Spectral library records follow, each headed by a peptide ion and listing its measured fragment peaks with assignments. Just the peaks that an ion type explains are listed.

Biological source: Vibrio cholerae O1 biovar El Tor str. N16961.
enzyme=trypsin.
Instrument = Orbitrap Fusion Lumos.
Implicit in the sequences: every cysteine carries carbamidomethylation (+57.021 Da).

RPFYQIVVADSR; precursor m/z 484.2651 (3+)
x=101.071 | abundance=4.8 | label=immonium Q
x=120.081 | abundance=6.4 | label=immonium F
x=136.076 | abundance=12.8 | label=immonium Y
x=143.118 | abundance=2.3 | label=int VA-CO
x=157.109 | abundance=1.3 | label=y1-H2O
x=158.093 | abundance=2.0 | label=y1-NH3
x=171.113 | abundance=1.9 | label=int VA
x=171.149 | abundance=5.6 | label=int VV-CO
x=175.119 | abundance=8.6 | label=y1
x=199.144 | abundance=2.9 | label=int VV
x=244.140 | abundance=1.5 | label=y2-H2O
x=245.125 | abundance=4.1 | label=y2-NH3
x=254.161 | abundance=8.2 | label=b2
x=262.151 | abundance=100.0 | label=y2
x=283.145 | abundance=2.1 | label=int FY-CO
x=292.130 | abundance=2.1 | label=int YQ
x=311.140 | abundance=1.4 | label=int FY
x=346.680 | abundance=12.7 | label=b5++
x=359.167 | abundance=1.7 | label=y3-H2O
x=360.151 | abundance=3.8 | label=y3-NH3
x=377.178 | abundance=23.8 | label=y3
x=401.230 | abundance=12.1 | label=b3
x=403.221 | abundance=4.7 | label=b6++
x=431.187 | abundance=3.0 | label=y4-NH3
x=448.215 | abundance=42.4 | label=y4
x=452.755 | abundance=2.3 | label=b7++
x=536.302 | abundance=4.1 | label=a4
x=547.284 | abundance=57.5 | label=y5
x=564.294 | abundance=20.2 | label=b4
x=646.352 | abundance=28.9 | label=y6
x=664.357 | abundance=11.0 | label=a5
x=692.352 | abundance=74.5 | label=b5
x=759.437 | abundance=7.6 | label=y7
x=777.441 | abundance=29.2 | label=a6
x=788.411 | abundance=2.8 | label=b6-NH3
x=805.436 | abundance=52.1 | label=b6
x=876.510 | abundance=9.8 | label=a7
x=904.504 | abundance=19.4 | label=b7
Probability correct: 99%

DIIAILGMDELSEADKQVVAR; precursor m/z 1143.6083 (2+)
x=157.133 | abundance=2.1 | label=int IA-CO
x=175.119 | abundance=5.9 | label=y1
x=185.129 | abundance=7.1 | label=int IA
x=201.124 | abundance=17.3 | label=a2
x=227.175 | abundance=2.8 | label=int II
x=229.118 | abundance=25.1 | label=b2
x=246.156 | abundance=5.2 | label=y2
x=298.213 | abundance=5.9 | label=int IIA
x=342.203 | abundance=55.6 | label=b3
x=345.225 | abundance=6.4 | label=y3
x=385.246 | abundance=4.4 | label=a4
x=395.228 | abundance=1.8 | label=b4-H2O
x=411.299 | abundance=2.8 | label=int IIAI
x=413.240 | abundance=100.0 | label=b4
x=417.180 | abundance=1.9 | label=int LGMD
x=444.296 | abundance=4.5 | label=y4
x=498.328 | abundance=7.2 | label=a5
x=526.324 | abundance=29.9 | label=b5
x=572.351 | abundance=6.3 | label=y5
x=639.406 | abundance=3.7 | label=b6
x=672.862 | abundance=2.0 | label=y12++
x=696.426 | abundance=5.5 | label=b7
x=700.446 | abundance=26.5 | label=y6
x=730.366 | abundance=2.6 | label=y13++
x=795.897 | abundance=1.8 | label=y14++
x=815.471 | abundance=5.7 | label=y7
x=824.406 | abundance=8.0 | label=y15++
x=880.948 | abundance=10.2 | label=y16++
x=886.510 | abundance=11.4 | label=y8
x=937.491 | abundance=4.0 | label=y17++
x=973.015 | abundance=4.9 | label=y18++
x=1015.555 | abundance=9.4 | label=y9
x=1029.547 | abundance=2.4 | label=y19++
x=1102.587 | abundance=26.9 | label=y10
x=1215.669 | abundance=14.8 | label=y11
x=1344.713 | abundance=13.7 | label=y12
x=1442.709 | abundance=1.9 | label=y13-NH3
x=1459.741 | abundance=19.1 | label=y13
x=1590.790 | abundance=10.7 | label=y14
x=1629.785 | abundance=1.9 | label=y15-H2O
x=1630.794 | abundance=3.2 | label=y15-H2O iso1
x=1647.800 | abundance=43.8 | label=y15
x=1760.885 | abundance=23.0 | label=y16
x=1945.017 | abundance=1.8 | label=y18
Probability correct: 99%

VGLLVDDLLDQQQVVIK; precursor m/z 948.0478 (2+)
x=129.102 | abundance=13.0 | label=a2
x=130.086 | abundance=9.4 | label=y1-NH3
x=147.113 | abundance=23.6 | label=y1
x=157.097 | abundance=10.5 | label=b2
x=185.165 | abundance=17.3 | label=int LV-CO
x=199.180 | abundance=9.3 | label=int LL-CO
x=213.160 | abundance=12.9 | label=int LV
x=227.177 | abundance=10.9 | label=int LL
x=257.125 | abundance=29.7 | label=int QQ
x=260.197 | abundance=20.1 | label=y2
x=270.181 | abundance=100.0 | label=b3
x=284.197 | abundance=28.9 | label=int GLL
x=330.131 | abundance=10.8 | label=int VDD
x=344.147 | abundance=10.8 | label=int DDL
x=355.271 | abundance=40.4 | label=a4
x=356.191 | abundance=8.4 | label=int QQV
x=359.266 | abundance=23.6 | label=y3
x=372.150 | abundance=7.9 | label=int DQQ
x=383.265 | abundance=44.9 | label=b4
x=443.214 | abundance=14.1 | label=int LVDD
x=457.231 | abundance=10.9 | label=int DDLL
x=458.334 | abundance=20.3 | label=y4
x=482.334 | abundance=8.0 | label=b5
x=500.208 | abundance=13.7 | label=int DQQQ
x=586.395 | abundance=12.2 | label=y5
x=694.372 | abundance=8.6 | label=b7-H2O
x=714.452 | abundance=13.5 | label=y6
x=825.481 | abundance=17.8 | label=b8
x=842.512 | abundance=18.5 | label=y7
x=940.501 | abundance=9.8 | label=y8-NH3
x=957.539 | abundance=41.1 | label=y8
x=1070.626 | abundance=38.7 | label=y9
x=1183.711 | abundance=16.7 | label=y10
x=1298.741 | abundance=19.9 | label=y11
x=1413.764 | abundance=45.5 | label=y12
x=1512.838 | abundance=23.6 | label=y13
Probability correct: 99%